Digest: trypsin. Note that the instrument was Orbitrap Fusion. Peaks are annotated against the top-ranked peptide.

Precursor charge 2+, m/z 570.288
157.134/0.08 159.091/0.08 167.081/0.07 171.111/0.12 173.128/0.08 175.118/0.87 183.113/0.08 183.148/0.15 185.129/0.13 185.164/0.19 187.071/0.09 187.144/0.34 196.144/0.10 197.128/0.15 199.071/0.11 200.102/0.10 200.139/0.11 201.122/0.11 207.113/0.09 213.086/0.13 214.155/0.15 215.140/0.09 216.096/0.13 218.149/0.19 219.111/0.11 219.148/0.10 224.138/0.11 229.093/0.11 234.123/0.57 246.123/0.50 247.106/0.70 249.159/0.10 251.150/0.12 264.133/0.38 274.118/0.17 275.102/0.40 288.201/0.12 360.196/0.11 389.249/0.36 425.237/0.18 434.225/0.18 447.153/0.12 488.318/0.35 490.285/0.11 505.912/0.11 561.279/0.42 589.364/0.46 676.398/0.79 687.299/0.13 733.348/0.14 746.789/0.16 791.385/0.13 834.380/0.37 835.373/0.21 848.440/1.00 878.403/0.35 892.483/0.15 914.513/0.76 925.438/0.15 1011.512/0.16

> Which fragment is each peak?
175.12 is y(1) +R, 288.20 is y(2) +L, 389.25 is y(3) +T, 488.32 is y(4) +V, 589.36 is y(5) +T, 676.40 is y(6) +S, 848.44 is y(8) +GD, 1011.51 is y(9) +Y, 274.12 is b(2)-H2O, 275.10 is b(2)-NH3, 447.15 is b(4)-NH3, 264.13 is a(2), 561.28 is parent-H2O²⁺

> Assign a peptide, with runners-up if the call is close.
QYGDSTVTLR
Assignment confidence: 0.99

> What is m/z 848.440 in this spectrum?
The peak at m/z 848.440 is the ion y(8), which here means the last 8 residues (GDSTVTLR), charge 1+.